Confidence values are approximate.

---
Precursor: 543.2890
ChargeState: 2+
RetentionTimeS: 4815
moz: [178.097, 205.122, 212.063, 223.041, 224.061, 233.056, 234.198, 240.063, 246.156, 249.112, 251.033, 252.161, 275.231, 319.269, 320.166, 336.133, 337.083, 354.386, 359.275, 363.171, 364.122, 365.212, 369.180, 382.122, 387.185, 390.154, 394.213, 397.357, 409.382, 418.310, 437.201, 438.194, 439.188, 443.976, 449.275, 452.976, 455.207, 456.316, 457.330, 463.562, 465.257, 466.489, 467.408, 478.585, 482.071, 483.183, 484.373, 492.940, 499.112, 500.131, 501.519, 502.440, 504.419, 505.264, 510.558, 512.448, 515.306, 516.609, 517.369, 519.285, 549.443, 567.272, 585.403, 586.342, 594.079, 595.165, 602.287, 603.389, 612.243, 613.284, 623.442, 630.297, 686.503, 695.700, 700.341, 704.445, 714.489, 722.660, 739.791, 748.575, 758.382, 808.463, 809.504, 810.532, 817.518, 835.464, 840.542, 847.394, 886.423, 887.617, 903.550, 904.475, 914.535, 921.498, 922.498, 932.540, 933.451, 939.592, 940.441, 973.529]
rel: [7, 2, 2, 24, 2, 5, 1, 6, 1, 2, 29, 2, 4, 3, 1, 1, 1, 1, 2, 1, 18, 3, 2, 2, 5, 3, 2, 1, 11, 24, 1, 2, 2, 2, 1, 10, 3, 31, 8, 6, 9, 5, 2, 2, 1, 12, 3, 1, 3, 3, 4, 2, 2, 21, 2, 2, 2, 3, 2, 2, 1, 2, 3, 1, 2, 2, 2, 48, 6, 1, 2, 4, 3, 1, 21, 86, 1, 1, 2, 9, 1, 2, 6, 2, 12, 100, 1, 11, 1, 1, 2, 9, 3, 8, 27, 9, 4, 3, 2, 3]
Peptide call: YSMTFPLVK (confidence 99%)
Mods: none; Elemental formula: C52H80N10O13S; Precursor mass error: +0.7 ppm; From protein: Lipoprotein (mhp378, Q600S6); Protein positions: 137-145; Species: Mesomycoplasma hyopneumoniae; Order taken from the database: L7-K9
What each peak is: 835.464 y7 | 704.445 y6 | 603.389 y5 | 456.316 y4 | 922.498 y8 | 364.122 b3-18 | 483.183 b4 | 904.475 y8-18 | 612.243 b5-18 | 359.275 y3 | 586.342 y5-17

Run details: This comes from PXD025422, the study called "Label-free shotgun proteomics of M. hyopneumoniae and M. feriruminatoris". The study's record names Mesomycoplasma hyopneumoniae 232 and Mycoplasma feriruminatoris. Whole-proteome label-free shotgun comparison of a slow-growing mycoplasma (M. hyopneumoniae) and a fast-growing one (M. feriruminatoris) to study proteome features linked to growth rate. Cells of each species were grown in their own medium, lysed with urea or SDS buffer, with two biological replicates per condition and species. Proteins were cut into peptides with trypsin. Precursors were fragmented using CID; instrument: LTQ Orbitrap Velos.